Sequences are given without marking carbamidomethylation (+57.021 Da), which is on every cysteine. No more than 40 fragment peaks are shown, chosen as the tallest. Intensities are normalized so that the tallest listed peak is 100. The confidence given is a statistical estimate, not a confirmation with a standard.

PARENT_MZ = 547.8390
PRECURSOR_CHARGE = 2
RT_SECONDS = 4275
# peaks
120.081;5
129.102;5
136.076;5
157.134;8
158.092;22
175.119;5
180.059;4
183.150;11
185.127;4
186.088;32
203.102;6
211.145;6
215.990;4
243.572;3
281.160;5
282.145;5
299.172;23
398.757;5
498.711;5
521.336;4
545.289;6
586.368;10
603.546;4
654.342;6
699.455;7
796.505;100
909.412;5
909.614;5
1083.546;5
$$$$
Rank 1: NAIPIVLAQR - 99%
Cleavages seen: 5 of 9; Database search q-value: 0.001; Order not shown by the fragments: N1-A2, V6-Q9
Fragment annotation: y1 = 175.119, y5 = 586.368, y6 = 699.455, y7 = 796.505, y7^2+ = 398.757, b2 = 186.088, b3 = 299.172, b3-H2O = 281.160, b3-NH3 = 282.145, a2 = 158.092, internal AI-CO = 157.134, internal IP-CO = 183.150, internal AI = 185.127, internal IP = 211.145

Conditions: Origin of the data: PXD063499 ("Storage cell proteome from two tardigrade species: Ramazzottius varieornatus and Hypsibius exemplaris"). The study's record names Ramazzottius varieornatus and Hypsibius exemplaris. Conditions of this sample: material: storage cells; treatment: starved 48 h. Digestion enzyme: trypsin. Which instrument and fragmentation? Orbitrap Exploris 480 and HCD.